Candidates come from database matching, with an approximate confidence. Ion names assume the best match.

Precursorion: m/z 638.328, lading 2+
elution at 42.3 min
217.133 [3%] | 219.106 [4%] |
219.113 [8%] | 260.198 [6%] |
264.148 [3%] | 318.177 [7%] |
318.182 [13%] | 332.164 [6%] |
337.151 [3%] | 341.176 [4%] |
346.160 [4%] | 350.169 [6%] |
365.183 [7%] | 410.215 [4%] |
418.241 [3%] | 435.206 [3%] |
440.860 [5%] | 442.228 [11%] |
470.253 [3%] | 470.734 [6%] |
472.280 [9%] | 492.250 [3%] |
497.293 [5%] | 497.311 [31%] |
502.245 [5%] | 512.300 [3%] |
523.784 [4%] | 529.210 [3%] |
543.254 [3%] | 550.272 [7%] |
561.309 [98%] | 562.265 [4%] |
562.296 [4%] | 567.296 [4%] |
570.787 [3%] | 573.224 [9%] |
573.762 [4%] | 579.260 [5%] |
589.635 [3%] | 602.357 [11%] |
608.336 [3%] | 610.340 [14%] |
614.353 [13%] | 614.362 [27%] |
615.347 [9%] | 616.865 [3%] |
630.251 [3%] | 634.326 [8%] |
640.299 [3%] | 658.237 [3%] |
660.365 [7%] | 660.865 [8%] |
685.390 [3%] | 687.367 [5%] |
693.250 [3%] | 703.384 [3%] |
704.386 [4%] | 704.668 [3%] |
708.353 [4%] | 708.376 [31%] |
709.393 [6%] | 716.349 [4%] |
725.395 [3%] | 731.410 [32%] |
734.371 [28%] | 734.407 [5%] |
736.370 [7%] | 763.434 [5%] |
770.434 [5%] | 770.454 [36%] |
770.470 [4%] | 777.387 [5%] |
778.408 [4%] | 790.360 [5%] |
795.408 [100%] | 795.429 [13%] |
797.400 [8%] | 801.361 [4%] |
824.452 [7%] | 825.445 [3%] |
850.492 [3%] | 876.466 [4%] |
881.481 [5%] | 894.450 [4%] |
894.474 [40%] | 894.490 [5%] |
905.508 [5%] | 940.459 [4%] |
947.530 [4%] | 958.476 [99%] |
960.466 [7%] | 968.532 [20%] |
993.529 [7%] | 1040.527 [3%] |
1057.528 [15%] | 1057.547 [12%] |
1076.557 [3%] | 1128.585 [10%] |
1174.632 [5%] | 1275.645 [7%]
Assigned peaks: y3 +M(+15.99)AK at 365.183; y5 +PV at 561.309; y6 +F at 708.376; y7 +S at 795.408; y8 +Y at 958.476; y9 +V at 1057.547; y10 +A at 1128.585; b2 +FA at 219.113; b3 +V at 318.182; y5-CH4SO at 497.311; y7-CH4SO at 731.410; y7-H2O at 777.387; y8-CH4SO at 894.474; y8-H2O at 940.459; y8-H2O^2 at 470.734; y9-NH3 at 1040.527; b5-H2O at 550.272; prec at 1275.645; internal SFP at 332.164; internal VYS at 350.169
Possible peptides:
* FAVYSFPVM(+15.99)AK (99%)
Monoisotopic mass: 1274.6369 Da
Share of listed intensity explained: 51%
Cleavages seen: 7 of 10
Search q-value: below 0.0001

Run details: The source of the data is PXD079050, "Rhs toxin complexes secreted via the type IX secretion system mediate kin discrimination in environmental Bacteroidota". The sample material stems from Chryseobacterium nematophagum. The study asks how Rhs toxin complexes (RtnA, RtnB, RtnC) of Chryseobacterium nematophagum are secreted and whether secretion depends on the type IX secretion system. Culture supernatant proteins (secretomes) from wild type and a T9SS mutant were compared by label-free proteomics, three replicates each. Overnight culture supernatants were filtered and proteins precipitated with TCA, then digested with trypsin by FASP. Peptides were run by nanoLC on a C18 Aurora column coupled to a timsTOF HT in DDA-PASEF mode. Sample conditions: material: culture supernatant (secreted proteins); genotype: wild type; time: overnight culture; extract: TCA precipitation. Protease used: trypsin. The mass spectrometer was timsTOF HT.